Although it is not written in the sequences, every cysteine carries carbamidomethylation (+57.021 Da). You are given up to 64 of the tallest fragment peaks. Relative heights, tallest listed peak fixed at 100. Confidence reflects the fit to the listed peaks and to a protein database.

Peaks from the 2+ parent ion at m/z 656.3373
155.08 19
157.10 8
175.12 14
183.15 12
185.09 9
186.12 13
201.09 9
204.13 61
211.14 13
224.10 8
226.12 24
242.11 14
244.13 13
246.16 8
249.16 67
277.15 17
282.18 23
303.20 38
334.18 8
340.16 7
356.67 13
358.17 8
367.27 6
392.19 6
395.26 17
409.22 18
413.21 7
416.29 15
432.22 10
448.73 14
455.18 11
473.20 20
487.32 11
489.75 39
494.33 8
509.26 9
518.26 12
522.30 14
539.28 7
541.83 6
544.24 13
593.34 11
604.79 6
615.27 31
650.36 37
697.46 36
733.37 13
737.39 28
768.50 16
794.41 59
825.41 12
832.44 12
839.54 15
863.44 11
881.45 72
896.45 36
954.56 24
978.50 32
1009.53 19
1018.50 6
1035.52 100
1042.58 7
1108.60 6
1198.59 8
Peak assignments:
- 175.12: y1 +R
- 246.16: y2 +A
- 409.22: y3 +Y
- 522.30: y4 +I
- 593.34: y5 +A
- 650.36: y6 +G
- 737.39: y7 +S
- 794.41: y8 +G
- 881.45: y9 +S
- 978.50: y10 +P
- 489.75: y10++
- 1035.52: y11 +G
- 1198.59: y12 +Y
- 277.15: b2 +LY
- 334.18: b3 +G
- 518.26: b5 +PS
- 392.19: y3-NH3
- 863.44: y9-H2O
- 432.22: y9-H2O++
- 1018.50: y11-NH3
- 509.26: y11-H2O++
- 249.16: a2
- 155.08: GP internal
- 157.10: PS-CO internal
- 185.09: PS internal
- 224.10: GPS-H2O internal
- 242.11: GPS internal
Top hit: LYGPSGSGAIYAR
Probability: 99%
Chemical formula: C59H90N16O18; Theoretical neutral mass: 1310.6619 Da; Precursor error: -1.4 ppm; Explained intensity: 52%; Backbone bonds with an ion: 12 of 12; Source protein: Cysteine desulfurase (sufS, Q5LRV9); Protein positions: 226-238; Measured neutral mass: 1310.660 Da; Stretches of unproven order: none
Another precursor seems to contribute: GGDKDAAPLALVGK, 2+, precursor 656.37. Ions: y2 204.13, y3 303.20, b4 358.17, y4 416.29, b5 473.20, y5 487.32, b6 544.24, b7 615.27, y7 697.46, y8 768.50, b9 825.41, y9 839.54, b10 896.45, y10 954.56, b11 1009.53, b12 1108.60

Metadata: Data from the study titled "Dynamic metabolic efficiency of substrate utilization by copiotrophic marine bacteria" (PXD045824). Organisms in this study: Alteromonas macleodii and Ruegeria pomeroyi DSS-3. Experimental condition: strain: DSS-3; material: cells; medium: glucose + acetate. The proteins underwent trypsin digestion. Spectrometer: Orbitrap Fusion.